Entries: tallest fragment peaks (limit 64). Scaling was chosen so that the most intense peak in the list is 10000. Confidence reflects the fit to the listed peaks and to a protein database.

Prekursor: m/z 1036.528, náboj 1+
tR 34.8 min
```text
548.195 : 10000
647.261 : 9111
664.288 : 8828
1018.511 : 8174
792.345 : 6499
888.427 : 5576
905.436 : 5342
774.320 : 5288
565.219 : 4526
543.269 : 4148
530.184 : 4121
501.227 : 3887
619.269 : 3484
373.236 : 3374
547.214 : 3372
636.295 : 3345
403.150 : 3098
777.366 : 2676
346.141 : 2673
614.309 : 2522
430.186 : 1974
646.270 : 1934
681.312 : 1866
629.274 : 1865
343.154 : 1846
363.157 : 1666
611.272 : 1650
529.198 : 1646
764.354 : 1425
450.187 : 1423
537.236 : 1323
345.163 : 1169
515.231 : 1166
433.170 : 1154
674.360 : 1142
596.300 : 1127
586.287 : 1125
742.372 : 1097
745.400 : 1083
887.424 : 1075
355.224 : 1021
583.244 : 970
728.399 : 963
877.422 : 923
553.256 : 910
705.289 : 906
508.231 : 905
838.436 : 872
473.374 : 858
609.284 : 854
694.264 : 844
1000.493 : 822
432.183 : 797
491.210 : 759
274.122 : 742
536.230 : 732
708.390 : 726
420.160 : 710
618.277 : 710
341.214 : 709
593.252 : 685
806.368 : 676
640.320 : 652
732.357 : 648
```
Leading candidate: QYASDVQLI
Est. probability: 0.99
Mods: none; Formula: C46H73N11O16; Share of listed intensity explained: 62%; Bond coverage: 7 of 8; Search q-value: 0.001; Protein match: Ras association domain-containing protein 8 (RASSF8, Q8NHQ8); Position in protein: 68-76; Species: Homo sapiens; Order taken from the database: Q1-Y2
Ion assignments: 341.214 [internal VQL]; 343.154 [internal DVQ]; 355.224 [y3-H2O]; 363.157 [b3]; 373.236 [y3]; 430.186 [internal SDVQ]; 432.183 [b4-H2O]; 433.170 [b4-NH3]; 450.187 [b4]; 547.214 [b5-H2O]; 548.195 [b5-NH3]; 565.219 [b5]; 636.295 [a6]; 646.270 [b6-H2O]; 647.261 [b6-NH3]; 664.288 [b6]; 674.360 [y6]; 728.399 [y7-NH3]; 745.400 [y7]; 764.354 [a7]; 774.320 [b7-H2O]; 792.345 [b7]; 877.422 [a8]; 887.424 [b8-H2O]; 888.427 [b8-NH3]; 905.436 [b8]; 1018.511 [prec-H2O]

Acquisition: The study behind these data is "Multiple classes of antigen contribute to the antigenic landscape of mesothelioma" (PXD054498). Organism: Homo sapiens. The study maps the HLA class I immunopeptidome of mesothelioma to find candidate vaccine antigens such as cancer-testis antigens, endogenous retrovirus peptides and modified peptides. This deposit holds four pleural effusion cell samples, one per patient with epithelioid mesothelioma, each analysed once; there is no control group. Sample conditions: material: pleural effusion cells; clinical group: epithelioid malignant pleural mesothelioma; extract: HLA class I peptides (W6/32 immunoprecipitation). Proteolytic digestion was not part of the sample preparation. Measurements were performed with Bruker Daltonics timsTOF series as the instrument.